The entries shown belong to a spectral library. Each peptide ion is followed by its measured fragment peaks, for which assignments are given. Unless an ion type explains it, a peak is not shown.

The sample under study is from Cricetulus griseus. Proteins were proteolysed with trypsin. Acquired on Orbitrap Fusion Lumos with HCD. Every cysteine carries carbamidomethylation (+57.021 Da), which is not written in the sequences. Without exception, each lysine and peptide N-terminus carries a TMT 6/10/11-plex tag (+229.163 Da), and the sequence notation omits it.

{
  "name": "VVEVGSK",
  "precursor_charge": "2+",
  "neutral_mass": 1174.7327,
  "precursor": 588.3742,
  "mz_values": [201.123,229.118,230.170,301.244,328.187,329.239,366.211,376.277,400.313,428.307,463.308,502.320,520.330,529.355,557.350,579.369,601.387,619.398,628.423,656.418,713.440,730.430,748.440,772.477,800.472,829.499,847.509],
  "intensity_values": [1,3,100,40,1,59,2,19,6,29,13,1,46,9,61,4,1,38,7,24,13,7,35,3,7,2,61],
  "label": ["int(VE-CO)","int(VE)","whole tag","a1","int(VEV)","b1","y5-NH3++","y1","a2","b2","y2","y3-H2O","y3","a3","b3","parent-H2O++","y4-H2O","y4","a4","b4","b5","y5-H2O","y5","a6","b6","y6-H2O","y6"]
}
Posterior probability: 0.99